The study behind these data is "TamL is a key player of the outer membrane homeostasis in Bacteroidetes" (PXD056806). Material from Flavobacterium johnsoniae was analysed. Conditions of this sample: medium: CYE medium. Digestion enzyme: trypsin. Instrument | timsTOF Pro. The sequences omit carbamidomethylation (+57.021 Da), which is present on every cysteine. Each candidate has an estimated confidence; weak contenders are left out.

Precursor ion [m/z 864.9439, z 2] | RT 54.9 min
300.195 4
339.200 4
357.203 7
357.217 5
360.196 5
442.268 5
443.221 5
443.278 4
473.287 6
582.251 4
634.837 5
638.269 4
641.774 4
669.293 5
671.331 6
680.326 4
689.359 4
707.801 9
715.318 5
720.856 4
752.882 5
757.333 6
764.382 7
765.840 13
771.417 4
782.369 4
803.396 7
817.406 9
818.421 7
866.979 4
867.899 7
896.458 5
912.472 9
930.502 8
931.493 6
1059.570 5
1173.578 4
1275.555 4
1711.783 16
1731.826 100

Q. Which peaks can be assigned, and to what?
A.
y3	360.196
b4	442.268
y4	473.287
b6	671.331
y6	689.359
b7-NH3	782.369
y7	817.406
b8	912.472
y8	930.502
y10	1173.578

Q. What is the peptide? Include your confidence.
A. LSQLNDQIQDTINAR (99%)

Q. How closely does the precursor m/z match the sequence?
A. m/z calculated: 864.9474. Resulting error: -4.0 ppm.